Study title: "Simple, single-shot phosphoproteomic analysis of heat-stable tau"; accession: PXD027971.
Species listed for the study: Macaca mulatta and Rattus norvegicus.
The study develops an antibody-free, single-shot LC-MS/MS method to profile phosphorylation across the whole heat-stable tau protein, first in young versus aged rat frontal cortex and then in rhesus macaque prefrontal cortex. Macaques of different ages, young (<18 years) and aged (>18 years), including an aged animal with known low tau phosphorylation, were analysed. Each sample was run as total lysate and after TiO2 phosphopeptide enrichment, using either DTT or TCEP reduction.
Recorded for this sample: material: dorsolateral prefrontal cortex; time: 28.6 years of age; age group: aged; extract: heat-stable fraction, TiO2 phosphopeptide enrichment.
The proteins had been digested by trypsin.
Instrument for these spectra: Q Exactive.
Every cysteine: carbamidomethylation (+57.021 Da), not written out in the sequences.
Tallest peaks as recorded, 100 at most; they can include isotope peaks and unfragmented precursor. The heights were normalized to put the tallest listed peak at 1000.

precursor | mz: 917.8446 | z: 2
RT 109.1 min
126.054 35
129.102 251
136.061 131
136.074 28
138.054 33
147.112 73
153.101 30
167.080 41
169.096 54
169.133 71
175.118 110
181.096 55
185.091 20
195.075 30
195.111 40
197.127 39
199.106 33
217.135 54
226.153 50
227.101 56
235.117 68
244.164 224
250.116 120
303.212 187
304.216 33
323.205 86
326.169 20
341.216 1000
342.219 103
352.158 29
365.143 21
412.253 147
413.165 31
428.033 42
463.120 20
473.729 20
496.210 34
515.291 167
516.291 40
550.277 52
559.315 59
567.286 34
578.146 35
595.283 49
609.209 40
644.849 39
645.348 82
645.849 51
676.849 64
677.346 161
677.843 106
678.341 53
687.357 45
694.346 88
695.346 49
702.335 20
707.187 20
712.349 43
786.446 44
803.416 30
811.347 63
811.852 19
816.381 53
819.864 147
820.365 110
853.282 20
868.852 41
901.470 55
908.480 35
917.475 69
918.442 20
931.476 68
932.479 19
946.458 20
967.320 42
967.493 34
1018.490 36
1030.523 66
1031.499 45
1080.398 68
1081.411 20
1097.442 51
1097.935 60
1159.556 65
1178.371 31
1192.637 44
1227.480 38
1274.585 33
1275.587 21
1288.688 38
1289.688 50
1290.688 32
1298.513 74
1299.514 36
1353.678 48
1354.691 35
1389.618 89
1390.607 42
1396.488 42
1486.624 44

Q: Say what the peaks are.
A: y3 = 341.216 | y1-H2O = 129.102 | y2 = 244.164 | y4 = 412.253 | y3 13C = 342.219 | y12 = 1389.618 | y3-H2O = 323.205 | y1 = 147.112 | y9 = 1030.523 | y10 = 1159.556 | y5 = 559.315 | b2-H3PO4 = 181.096 | y8 = 901.470 | y2-H2O = 226.153 | y7 = 786.446 | b12-H3PO4 = 1396.488 | p-H3PO4(2+) = 868.852 | b5-H3PO4 = 578.146 | y11 = 1274.585 | b10-H3PO4 = 1178.371 | y11 13C = 1275.587 | b6-H3PO4 = 707.187 | b4-H3PO4 = 463.120

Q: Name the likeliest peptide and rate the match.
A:
1. T[Phospho]PS[Phospho]DDEEDNLFAPPK 0.99

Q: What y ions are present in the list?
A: y1, y2, y3, y4, y5, y7, y8, y9, y10, y11 and y12.

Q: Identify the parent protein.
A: FAM21/CAPZIP domain-containing protein (LOC719082, F7FAX7, Macaca mulatta), residues 331 to 345; it is shared, with other genes numbering 2.